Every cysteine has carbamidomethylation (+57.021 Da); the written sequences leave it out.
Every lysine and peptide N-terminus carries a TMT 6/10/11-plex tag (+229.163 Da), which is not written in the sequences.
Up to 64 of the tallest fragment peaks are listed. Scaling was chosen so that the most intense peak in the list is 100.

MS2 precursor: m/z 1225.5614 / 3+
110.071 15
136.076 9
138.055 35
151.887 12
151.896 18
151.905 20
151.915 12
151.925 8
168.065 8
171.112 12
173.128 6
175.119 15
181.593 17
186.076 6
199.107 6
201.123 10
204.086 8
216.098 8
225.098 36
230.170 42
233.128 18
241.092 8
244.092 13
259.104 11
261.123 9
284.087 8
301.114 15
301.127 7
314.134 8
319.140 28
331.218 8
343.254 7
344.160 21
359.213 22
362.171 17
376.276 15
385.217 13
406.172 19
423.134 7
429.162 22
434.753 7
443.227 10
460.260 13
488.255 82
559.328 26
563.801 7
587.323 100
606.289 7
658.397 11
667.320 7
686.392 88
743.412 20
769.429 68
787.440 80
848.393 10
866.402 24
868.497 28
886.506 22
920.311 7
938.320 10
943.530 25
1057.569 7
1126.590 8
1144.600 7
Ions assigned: imm. H at 110.071; imm. Y at 136.076; internal GL at 171.112; internal VT-CO at 173.128; internal PT at 199.107; internal VT at 201.123; internal SQ at 216.098; internal SH at 225.098; cleaved tag at 230.170; internal PY-CO at 233.128; internal GNS-H2O at 241.092; internal DQ at 244.092; internal GNS at 259.104; internal PY at 261.123; internal DQG at 301.114; y2-H2O at 301.127; internal PTD at 314.134; y2 at 319.140; a1 at 331.218; internal PYT-H2O at 344.160; b1 at 359.213; internal PYT at 362.171; y3 at 406.172; internal CFD at 423.134; internal PTDD at 429.162; a2 at 460.260; b2 at 488.255; a3 at 559.328; b3 at 587.323; y5 at 606.289; a4 at 658.397; b4 at 686.392; b5-H2O at 769.429; b5 at 787.440; y7-H2O at 848.393; y7 at 866.402; b6-H2O at 868.497; b6 at 886.506; b7 at 943.530; b8 at 1057.569; b9-H2O at 1126.590; b9 at 1144.600
Hits: {"EEVVTVGNSVDQGLSQPTDDSCFDPYTVSHY": "90%"}
Mods: only the fixed ones | Calculated mass: 3673.6569 Da | Precursor error: +1.5 ppm | Intensity explained: 78% | Termini: one end was not made by the enzyme

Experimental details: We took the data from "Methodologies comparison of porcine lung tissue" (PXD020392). Species sampled: Sus scrofa domesticus. Lung proteins extracted by boiling in SDS/NP-40 lysis buffer, BCA and in-gel quantitation, TMT 11-plex labelling, peptide fractionation, Orbitrap LC-MS with MS2, SPS-MS3 or RTS-MS3 acquisition. The sample: material: lung tissue; tmt mix: control and hydrogen sulfide inhalation lung samples; fraction: fraction 4. Digest: trypsin. MS/MS on Orbitrap Fusion Lumos, fragmentation by HCD.